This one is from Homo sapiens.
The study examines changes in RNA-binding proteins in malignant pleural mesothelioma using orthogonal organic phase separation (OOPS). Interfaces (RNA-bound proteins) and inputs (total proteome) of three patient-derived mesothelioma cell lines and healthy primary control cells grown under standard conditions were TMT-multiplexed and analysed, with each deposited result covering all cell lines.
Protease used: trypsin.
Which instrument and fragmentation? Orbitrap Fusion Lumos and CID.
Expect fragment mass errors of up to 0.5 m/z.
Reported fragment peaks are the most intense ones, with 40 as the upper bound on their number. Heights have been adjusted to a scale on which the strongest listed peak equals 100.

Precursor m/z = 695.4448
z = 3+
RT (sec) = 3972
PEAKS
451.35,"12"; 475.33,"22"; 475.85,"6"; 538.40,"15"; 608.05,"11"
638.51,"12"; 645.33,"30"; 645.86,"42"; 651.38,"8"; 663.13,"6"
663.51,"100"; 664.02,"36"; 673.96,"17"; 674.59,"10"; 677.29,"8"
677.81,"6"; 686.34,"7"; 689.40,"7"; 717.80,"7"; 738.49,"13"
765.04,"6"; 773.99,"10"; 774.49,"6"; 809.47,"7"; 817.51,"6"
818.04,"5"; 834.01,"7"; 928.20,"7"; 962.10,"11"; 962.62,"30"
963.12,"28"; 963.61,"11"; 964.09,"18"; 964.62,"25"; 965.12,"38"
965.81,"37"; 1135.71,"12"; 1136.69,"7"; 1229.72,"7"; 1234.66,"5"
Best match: [+304.2071]-LVK[+304.2071]PGTAASLSK[+304.2071]
Conf.: high, 99%
Lower-ranked matches: n/a
Modifications: a TMTpro tag on the N-terminus, a TMTpro tag on K3 and a TMTpro tag on K12 | Theoretical neutral mass: 2083.3187 Da | Precursor error: -2.9 ppm | Protein match: Cytospin-A (SPECC1L, Q69YQ0) | Residues: 40-51 | Order not fixed by the main ion series: V2-K3, P4-A7
Ion assignments: y1 = 451.35; b3++ = 475.33; y2 = 538.40; b7++ = 638.51; y3 = 651.38; b8++ = 673.96; y4 = 738.49; b10-H2O++ = 765.04; b10++ = 773.99; y5 = 809.47; b11++ = 817.51; y11++ = 834.01; y7-NH3 = 964.62; y9 = 1135.71; y9 isotope = 1136.69